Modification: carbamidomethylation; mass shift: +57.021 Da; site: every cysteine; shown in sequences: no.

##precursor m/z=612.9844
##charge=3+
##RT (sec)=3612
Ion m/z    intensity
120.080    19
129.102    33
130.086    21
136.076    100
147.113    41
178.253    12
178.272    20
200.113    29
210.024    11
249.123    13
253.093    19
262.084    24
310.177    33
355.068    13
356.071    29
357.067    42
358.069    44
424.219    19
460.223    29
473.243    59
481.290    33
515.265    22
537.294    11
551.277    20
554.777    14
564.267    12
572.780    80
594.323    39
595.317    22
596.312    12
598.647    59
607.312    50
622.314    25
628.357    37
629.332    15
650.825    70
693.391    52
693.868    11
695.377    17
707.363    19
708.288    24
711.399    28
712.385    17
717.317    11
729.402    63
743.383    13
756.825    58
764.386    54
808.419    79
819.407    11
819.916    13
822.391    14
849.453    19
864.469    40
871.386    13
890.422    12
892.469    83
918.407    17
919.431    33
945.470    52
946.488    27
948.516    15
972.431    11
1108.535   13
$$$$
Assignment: [Carbamyl]-RPAIFTYHDVGLNYK
Match confidence: 60%
Peaks accounted for:
- immonium F, 120.08
- y(1)-H2O, 129.10
- y(1)-NH3, 130.09
- immonium Y, 136.08
- y(1), 147.11
- b(1), 200.11
- internal FT, 249.12
- internal HD, 253.09
- y(2), 310.18
- y(3), 424.22
- y(8)++, 473.24
- b(4), 481.29
- b(8)++, 515.27
- y(4), 537.29
- y(9)++, 554.78
- b(9)-NH3++, 564.27
- b(9)++, 572.78
- y(5), 594.32
- prec-NH3+++, 607.31
- b(10)++, 622.31
- b(5), 628.36
- b(11)++, 650.83
- y(6), 693.39
- b(12)++, 707.36
- b(6)-H2O, 711.40
- b(6)-NH3, 712.39
- b(6), 729.40
- b(13)++, 764.39
- y(7), 808.42
- y(14)++, 819.41
- a(7), 864.47
- b(7), 892.47
- y(8), 945.47
- y(9), 1108.54

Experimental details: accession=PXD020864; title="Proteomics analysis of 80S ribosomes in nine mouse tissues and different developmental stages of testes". Organism: Mus musculus. Experimental condition: material: brain; time: adult; extract: 80S ribosome (monosome) proteins. The digest was prepared with trypsin. The spectra come from Orbitrap Fusion Lumos, and fragmentation was by HCD.